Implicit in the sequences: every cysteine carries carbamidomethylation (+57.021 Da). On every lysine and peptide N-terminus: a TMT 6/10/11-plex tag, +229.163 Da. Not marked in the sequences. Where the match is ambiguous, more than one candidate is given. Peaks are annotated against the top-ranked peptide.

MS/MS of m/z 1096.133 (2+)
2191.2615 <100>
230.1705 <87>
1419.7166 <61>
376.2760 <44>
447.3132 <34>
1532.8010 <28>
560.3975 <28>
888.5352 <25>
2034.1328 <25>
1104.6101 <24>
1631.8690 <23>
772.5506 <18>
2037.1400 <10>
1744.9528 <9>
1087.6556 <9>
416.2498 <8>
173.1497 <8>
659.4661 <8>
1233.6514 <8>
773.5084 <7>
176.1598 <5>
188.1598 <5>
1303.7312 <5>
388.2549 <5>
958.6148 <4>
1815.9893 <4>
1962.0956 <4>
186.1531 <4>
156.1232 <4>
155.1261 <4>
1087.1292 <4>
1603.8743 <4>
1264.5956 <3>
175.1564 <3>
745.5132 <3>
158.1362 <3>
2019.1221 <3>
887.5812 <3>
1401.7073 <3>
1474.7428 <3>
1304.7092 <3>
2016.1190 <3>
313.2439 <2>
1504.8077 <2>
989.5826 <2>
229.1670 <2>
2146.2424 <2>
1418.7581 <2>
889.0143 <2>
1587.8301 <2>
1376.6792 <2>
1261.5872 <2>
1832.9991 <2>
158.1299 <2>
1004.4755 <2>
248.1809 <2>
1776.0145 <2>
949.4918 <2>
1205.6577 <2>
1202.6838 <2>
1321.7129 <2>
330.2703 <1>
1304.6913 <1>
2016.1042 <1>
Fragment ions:
230.1705	cleaved tag
376.2760	y1
388.2549	a1
416.2498	b1
447.3132	y2
560.3975	y3
659.4661	y4
745.5132	a2
772.5506	y5
773.5084	b2
887.5812	y6
888.5352	b3
958.6148	y7
989.5826	b4
1087.1292	precursor-H2O^2
1087.6556	y8
1104.6101	b5
1202.6838	y9
1205.6577	a6
1233.6514	b6
1303.7312	y10
1304.6913	b7
1401.7073	b8-H2O
1418.7581	y11
1419.7166	b8
1504.8077	a9
1532.8010	b9
1603.8743	a10
1631.8690	b10
1744.9528	b11
1776.0145	y12
1815.9893	b12
2191.2615	precursor
Putative peptide: WKDTDEADLVLAK
P(correct): 99%
Modified residues: only the fixed ones; Elemental formula: C91[13C]12H166N19[15N]3O29; Calculated monoisotopic mass: 2190.2505 Da; Matched intensity: 83%; Bond coverage: 12 of 12; Species: Homo sapiens

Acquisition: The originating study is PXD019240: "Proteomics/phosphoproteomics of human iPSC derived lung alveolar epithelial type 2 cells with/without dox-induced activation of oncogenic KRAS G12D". Sample species: Homo sapiens. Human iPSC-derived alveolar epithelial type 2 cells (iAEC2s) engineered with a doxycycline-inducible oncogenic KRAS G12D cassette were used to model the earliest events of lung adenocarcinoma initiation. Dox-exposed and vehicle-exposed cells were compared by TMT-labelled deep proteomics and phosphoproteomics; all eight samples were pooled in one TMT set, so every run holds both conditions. The sample: strain: iPSC line with NKX2-1 GFP and SFTPC tdTomato reporters; material: iPSC-derived alveolar epithelial type 2 cells; genotype: doxycycline-inducible KRAS G12D in AAVS1; extract: whole proteome; tmt mix: doxycycline vs vehicle. Proteins were subjected to digestion with trypsin. Spectrometer: Q Exactive HF-X. Fragments with a clear isotope pattern were recalculated as singly charged ions.